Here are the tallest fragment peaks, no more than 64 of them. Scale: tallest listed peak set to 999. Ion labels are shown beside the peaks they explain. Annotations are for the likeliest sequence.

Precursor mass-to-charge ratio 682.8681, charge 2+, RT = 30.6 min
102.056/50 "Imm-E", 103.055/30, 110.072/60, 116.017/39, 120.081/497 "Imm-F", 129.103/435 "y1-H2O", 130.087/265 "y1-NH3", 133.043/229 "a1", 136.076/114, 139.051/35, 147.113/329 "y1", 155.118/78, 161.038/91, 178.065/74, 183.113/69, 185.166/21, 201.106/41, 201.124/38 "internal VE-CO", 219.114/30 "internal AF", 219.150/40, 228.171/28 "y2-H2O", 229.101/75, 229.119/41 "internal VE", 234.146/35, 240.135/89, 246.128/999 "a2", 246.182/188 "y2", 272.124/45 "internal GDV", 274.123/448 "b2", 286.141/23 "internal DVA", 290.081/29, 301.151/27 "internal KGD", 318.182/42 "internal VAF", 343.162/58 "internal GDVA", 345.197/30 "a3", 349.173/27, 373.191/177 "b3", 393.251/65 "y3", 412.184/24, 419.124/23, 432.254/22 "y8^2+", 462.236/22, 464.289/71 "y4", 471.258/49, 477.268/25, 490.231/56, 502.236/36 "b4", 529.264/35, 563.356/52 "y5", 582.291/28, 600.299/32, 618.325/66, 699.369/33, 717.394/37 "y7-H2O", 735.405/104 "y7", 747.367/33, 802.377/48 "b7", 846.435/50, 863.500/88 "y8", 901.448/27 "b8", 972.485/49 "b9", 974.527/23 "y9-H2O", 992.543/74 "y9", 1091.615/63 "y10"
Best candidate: C[Carbamidomethyl]LVEKGDVAFVK, probability 99%
Formula: C61H101N15O18S | Theoretical neutral mass: 1363.7170 Da | Mass error: +3.4 ppm | Share of listed intensity explained: 77% | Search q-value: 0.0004 | Neutral mass: 1363.722 Da

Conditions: Organism(s): Equus caballus. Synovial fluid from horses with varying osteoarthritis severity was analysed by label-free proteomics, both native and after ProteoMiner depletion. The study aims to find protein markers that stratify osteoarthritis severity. Sample details: material: synovial fluid; extract: native (no depletion). Enzyme: trypsin. Mass spectrometer used: Q Exactive.